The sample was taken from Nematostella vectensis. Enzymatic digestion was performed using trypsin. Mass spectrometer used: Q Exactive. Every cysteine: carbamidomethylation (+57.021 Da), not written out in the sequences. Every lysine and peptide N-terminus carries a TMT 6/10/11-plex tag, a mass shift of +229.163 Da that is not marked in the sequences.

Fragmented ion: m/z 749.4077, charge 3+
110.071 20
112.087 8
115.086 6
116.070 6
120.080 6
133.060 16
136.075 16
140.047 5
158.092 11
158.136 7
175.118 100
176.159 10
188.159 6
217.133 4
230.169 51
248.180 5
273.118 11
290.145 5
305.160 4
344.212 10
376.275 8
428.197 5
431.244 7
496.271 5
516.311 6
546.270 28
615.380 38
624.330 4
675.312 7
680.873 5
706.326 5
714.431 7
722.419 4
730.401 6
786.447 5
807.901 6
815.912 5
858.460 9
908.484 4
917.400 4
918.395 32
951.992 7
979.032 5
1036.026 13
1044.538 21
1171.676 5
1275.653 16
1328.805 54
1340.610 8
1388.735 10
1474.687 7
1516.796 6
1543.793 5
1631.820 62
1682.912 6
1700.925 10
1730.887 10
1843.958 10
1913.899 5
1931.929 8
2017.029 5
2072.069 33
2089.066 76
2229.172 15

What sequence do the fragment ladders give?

Precursor: m/z 749.4077; charge: 3+; neutral mass: 2245.201 Da.

y series, read from the C-terminus, beginning at water plus a proton (19.018):
y1 175.118: +156.100 = R
y2 290.145: +115.027 = D
y4 516.311: +226.166 = a gap consistent with L/I + L/I
y5 615.380: +99.069 = V
y6 730.401: +115.021 = D
y7 858.460: +128.059 = Q
y9 1328.805: +470.345 = a gap (could be K(+229.16) + L/I, in either order)
y(n) 1700.925: +372.120 = unidentified residues
Final y -> MH+: 545.28 = a gap (could be C(+57.02) + R, after taking off the terminal +229.16, in either order)

b ladder as read from the N-terminus, with a proton (1.007) as the base:
b1 344.212: +343.205 = N with the terminal +229.16
b2 431.244: +87.032 = S
b3 546.270: +115.026 = D
b4 675.312: +129.042 = E
b6 918.395: +243.083 = a gap (could be D + Q, or E + N, or G + W, in either order)
b7 1275.653: +357.258 = K(+229.16)
b8 1388.735: +113.082 = L/I
b9 1516.796: +128.061 = Q
b10 1631.820: +115.024 = D
b11 1730.887: +99.067 = V
b12 1843.958: +113.071 = L/I
b14 2072.069: +228.111 = a gap (could be D + L/I, or E + V, or M + P, in either order)
Taking water and the last b ion from MH+ leaves 156.13 = R

From b 1843.958, y 290.145 and the neutral mass: 113.11 = L/I

Together the steps give NSDE<gap 243.083>KLQDVLLDR, with each open stretch written as its mass. L is written for L/I.

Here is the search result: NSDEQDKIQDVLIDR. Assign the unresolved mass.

243.083 = QD (calculated 243.086)
Its calculated mass is 2245.196 Da, and the precursor gives 2245.201.

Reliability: 99%
Identified fragments: 112.09 = Imm-R-NH3; 158.09 = y1-NH3; 175.12 = y1; 230.17 = intact tag; 273.12 = y2-NH3; 290.15 = y2; 344.21 = b1; 431.24 = b2; 516.31 = y4; 546.27 = b3; 615.38 = y5; 675.31 = b4; 714.43 = internal QDKI; 722.42 = y10++; 730.40 = y6; 786.45 = y11++; 807.90 = b10-NH3++; 858.46 = y7; 908.48 = y13++; 918.40 = b6; 951.99 = y14++; 979.03 = b13++; 1275.65 = b7; 1328.81 = y9; 1388.74 = b8; 1516.80 = b9; 1631.82 = b10; 1682.91 = y12-H2O; 1700.93 = y12; 1730.89 = b11; 1843.96 = b12; 2072.07 = b14